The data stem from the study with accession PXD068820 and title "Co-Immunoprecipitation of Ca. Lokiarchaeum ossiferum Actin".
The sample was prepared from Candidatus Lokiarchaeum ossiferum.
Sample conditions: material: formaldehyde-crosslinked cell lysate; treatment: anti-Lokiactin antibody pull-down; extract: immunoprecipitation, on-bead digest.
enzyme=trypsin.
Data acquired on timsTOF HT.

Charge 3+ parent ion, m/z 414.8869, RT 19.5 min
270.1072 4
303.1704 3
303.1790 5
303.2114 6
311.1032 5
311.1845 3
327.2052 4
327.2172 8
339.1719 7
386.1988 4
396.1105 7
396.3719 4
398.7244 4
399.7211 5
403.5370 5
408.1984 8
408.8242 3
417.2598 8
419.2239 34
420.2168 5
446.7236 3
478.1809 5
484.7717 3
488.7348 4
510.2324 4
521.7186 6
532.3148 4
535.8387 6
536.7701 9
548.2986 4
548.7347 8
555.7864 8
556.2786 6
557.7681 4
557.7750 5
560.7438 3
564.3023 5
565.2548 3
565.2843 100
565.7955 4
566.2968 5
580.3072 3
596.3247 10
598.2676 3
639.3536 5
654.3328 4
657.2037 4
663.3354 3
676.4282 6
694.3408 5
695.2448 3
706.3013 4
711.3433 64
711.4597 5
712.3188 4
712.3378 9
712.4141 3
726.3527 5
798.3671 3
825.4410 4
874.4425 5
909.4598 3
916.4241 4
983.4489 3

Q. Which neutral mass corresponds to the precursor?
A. Computed: 1241.639 Da. Method: (m/z − 1.00728) × 3.

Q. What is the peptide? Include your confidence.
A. LGRPGDDISGQK [very high]

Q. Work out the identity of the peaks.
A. 270.1072 = PGD internal; 311.1845 = GRP internal; 327.2172 = b3; 419.2239 = y4; 532.3148 = y5; 536.7701 = y10++; 556.2786 = y11-H2O++; 565.2843 = y11++; 596.3247 = b6; 711.3433 = b7; 916.4241 = y9

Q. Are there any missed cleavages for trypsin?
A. Missed sites: 0.

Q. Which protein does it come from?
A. Coenzyme A disulfide reductase (NEF87_001659, A0ABY6HSD1), residues 572 to 583.

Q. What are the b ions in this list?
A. b3, b6 and b7.